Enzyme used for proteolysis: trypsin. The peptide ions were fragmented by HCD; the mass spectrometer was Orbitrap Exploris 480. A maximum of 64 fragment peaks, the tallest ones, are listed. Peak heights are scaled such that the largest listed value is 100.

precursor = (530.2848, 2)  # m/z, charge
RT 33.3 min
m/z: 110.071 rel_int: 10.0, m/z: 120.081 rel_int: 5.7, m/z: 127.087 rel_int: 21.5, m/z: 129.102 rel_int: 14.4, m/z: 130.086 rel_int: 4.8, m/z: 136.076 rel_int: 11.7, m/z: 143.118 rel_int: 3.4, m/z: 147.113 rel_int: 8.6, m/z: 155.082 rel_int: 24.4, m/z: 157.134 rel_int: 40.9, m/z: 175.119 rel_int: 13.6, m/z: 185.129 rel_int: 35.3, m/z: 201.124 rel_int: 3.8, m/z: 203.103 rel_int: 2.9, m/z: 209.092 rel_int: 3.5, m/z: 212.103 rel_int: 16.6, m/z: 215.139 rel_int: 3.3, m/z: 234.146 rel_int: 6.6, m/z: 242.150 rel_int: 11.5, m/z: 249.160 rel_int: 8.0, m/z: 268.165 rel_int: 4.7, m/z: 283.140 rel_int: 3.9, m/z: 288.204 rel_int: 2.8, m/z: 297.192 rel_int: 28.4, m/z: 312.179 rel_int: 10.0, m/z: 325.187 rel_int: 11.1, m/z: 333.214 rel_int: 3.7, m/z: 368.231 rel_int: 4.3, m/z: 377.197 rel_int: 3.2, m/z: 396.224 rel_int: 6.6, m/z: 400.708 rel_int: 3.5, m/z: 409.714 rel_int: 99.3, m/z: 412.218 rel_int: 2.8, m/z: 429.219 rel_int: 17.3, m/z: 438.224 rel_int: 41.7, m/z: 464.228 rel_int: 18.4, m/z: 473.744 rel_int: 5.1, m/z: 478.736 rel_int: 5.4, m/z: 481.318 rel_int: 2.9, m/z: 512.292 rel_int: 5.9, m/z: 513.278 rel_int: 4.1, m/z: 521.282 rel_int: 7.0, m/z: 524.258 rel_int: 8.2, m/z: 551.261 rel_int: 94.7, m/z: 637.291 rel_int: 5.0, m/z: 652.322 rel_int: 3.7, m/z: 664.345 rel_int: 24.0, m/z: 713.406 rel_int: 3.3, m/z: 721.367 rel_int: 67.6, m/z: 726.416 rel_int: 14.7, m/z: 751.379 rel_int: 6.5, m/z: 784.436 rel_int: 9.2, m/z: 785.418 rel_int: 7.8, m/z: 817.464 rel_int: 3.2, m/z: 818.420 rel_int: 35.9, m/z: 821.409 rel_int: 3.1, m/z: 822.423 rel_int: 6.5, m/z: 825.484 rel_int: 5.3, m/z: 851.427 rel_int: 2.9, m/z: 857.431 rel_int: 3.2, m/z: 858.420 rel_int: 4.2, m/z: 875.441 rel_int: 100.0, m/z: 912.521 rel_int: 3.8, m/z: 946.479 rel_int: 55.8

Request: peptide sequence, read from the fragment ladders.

A neutral mass of 1058.555 Da follows from the precursor at m/z 530.2848 with charge 2+.

Reading the y ions from the C-terminus, with water plus a proton (19.018) as the start:
y1 175.119: +156.101 = R
y3 377.197: +202.078 = a gap that fits A + M, or D + S, or T + T (order open)
y4 464.228: +87.031 = S
y5 551.261: +87.033 = S
y6 664.345: +113.084 = L/I
y7 721.367: +57.022 = G
y8 818.420: +97.053 = P
y9 875.441: +57.021 = G
y10 946.479: +71.038 = A
Interval from the last y ion to the full peptide (MH+): 113.08 = L/I

Take a proton (1.007) as the start and read the b series from the N-terminus:
b2 185.129: +184.122 = a gap that fits A + L/I (order open)
b3 242.150: +57.021 = G
b5 396.224: +154.074 = a gap that fits G + P (order open)

That gives LAGPGLSS[202.078 Da]R; these steps do not settle the rest. Any L could be I.

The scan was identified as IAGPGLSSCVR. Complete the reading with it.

202.078 Da is CV, whose residues add up to 202.078.
Total: 1058.554 Da calculated, 1058.555 Da from the precursor.

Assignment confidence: high
Fragment ions: GP-CO internal (127.09); GP internal (155.08); a2+ (157.13); y1+ (175.12); b2+ (185.13); LS internal (201.12); GPG internal (212.10); b3+ (242.15); PGL internal (268.17); AGPG internal (283.14); GPGL internal (325.19); a5+ (368.23); y3+ (377.20); b5+ (396.22); y8-H2O++ (400.71); y8++ (409.71); y9-H2O++ (429.22); y9++ (438.22); y4+ (464.23); y10++ (473.74); parent-H2O++ (521.28); y5+ (551.26); y6+ (664.35); y7+ (721.37); y8+ (818.42); y9-H2O+ (857.43); y9-NH3+ (858.42); y9+ (875.44); y10+ (946.48)